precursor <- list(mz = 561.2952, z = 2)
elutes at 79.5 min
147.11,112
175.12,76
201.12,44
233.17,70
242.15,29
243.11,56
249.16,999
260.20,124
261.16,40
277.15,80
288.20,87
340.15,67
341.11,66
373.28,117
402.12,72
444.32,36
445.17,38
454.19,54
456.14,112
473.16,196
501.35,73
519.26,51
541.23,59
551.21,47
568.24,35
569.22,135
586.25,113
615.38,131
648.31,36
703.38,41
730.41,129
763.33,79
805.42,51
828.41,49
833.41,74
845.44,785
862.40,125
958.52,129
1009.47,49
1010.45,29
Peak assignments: 147.11 y1; 260.20 y2; 373.28 y3; 444.32 y4; 501.35 y5; 615.38 y6; 730.41 y7; 845.44 y8; 958.52 y9; 277.15 b2; 862.40 b8; 828.41 y8-NH3; 249.16 a2; 242.15 internal GAL; 243.11 internal NGA; 402.12 internal DDNG
Match: YIDDNGALLK (secure, 99%)
Modifications: none; Elemental formula: C50H80N12O17; Calculated monoisotopic mass: 1120.5764 Da; Mass error: -0.5 ppm; Cleavages seen: 9 of 9; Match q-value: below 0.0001; Order not shown by the fragments: none

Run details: Recorded for this sample: organism: Bdellovibrio bacteriovorus; material: cells; extract: whole cell extract; method: Q Exactive, HCD, 120 min gradient. The protein sample was treated with trypsin for digestion. Frag. method: HCD.